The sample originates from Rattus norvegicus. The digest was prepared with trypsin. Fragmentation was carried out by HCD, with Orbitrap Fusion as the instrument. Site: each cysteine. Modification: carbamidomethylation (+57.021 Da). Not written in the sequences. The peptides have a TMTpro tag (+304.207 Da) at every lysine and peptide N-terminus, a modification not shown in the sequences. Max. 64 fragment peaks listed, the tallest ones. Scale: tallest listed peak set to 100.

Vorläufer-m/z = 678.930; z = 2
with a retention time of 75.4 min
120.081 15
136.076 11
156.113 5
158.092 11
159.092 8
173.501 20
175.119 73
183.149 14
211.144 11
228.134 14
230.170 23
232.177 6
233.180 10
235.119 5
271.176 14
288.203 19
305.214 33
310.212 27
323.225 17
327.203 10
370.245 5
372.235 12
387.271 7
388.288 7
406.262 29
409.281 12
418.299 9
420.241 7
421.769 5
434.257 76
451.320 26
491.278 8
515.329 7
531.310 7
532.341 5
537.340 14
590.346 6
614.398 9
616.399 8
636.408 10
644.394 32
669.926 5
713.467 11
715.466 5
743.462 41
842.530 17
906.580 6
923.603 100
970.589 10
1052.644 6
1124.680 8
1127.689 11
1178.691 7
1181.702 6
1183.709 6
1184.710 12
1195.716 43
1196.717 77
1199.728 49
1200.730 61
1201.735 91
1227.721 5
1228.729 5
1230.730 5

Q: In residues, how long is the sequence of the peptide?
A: 9 amino acid residues.

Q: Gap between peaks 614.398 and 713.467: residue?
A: Taking the difference yields 99.069, in agreement with valine (V), residue mass 99.068.

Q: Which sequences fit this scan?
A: EPIVVQVLR, very high

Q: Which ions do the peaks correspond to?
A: y1-NH3 (158.09) | y1 (175.12) | y2-NH3 (271.18) | y2 (288.20) | whole tag (305.21) | internal PIV (310.21) | internal VVQ (327.20) | y3-NH3 (370.25) | y3 (387.27) | a1 (406.26) | internal PIVV (409.28) | b1 (434.26) | y4 (515.33) | b2 (531.31) | internal PIVVQ (537.34) | y5 (614.40) | a3 (616.40) | internal PIVVQV (636.41) | b3 (644.39) | prec-H2O²⁺ (669.93) | y6 (713.47) | a4 (715.47) | b4 (743.46) | b5 (842.53) | y8-NH3 (906.58) | y8 (923.60) | b6 (970.59)